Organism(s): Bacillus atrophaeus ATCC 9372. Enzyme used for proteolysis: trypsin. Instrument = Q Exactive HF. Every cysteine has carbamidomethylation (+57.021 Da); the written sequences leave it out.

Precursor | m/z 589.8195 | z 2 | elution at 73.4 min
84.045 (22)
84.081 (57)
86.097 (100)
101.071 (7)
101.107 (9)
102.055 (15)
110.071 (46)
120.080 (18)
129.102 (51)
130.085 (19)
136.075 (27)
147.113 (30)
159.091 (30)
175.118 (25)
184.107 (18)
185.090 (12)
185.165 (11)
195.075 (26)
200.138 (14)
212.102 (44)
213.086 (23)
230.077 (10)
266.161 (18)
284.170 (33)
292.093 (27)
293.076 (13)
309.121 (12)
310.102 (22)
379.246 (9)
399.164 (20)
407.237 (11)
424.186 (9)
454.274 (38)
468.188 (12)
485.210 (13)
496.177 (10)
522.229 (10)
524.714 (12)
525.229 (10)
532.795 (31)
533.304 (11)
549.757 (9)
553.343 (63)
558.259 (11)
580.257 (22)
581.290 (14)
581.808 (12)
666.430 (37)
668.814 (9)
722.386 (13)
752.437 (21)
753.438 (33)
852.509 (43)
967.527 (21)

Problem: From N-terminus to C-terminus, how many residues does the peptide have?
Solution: Number of residues: 10.

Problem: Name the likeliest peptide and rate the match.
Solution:
1. NPDWIVGLHK, secure

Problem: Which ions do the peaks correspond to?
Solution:
- 84.081: imm K-NH3
- 86.097: imm L/I
- 101.107: imm K
- 110.071: imm H
- 129.102: y1-H2O
- 130.085: y1-NH3
- 147.113: y1
- 159.091: imm W
- 184.107: a2
- 185.090: internal PD-CO
- 195.075: b2-NH3
- 212.102: b2
- 213.086: internal PD
- 266.161: y2-H2O
- 284.170: y2
- 309.121: b3-H2O
- 310.102: b3-NH3
- 379.246: y3-H2O
- 399.164: internal PDW
- 407.237: internal VGLH
- 454.274: y4
- 496.177: b4-NH3
- 532.795: y9++
- 553.343: y5
- 666.430: y6
- 852.509: y7
- 967.527: y8

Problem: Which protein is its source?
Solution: Heptaprenylglyceryl phosphate synthase (pcrB, A0ABM5LTN7), residues 89 to 98.

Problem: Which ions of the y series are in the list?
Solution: y1, y2, y4, y5, y6, y7, y8 and y9.

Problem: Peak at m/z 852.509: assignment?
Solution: m/z 852.509 is assigned as y7, that is, the last 7 residues (WIVGLHK), charge 1+.

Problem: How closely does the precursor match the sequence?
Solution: Theoretical m/z 589.8195; mass error 0.0 ppm.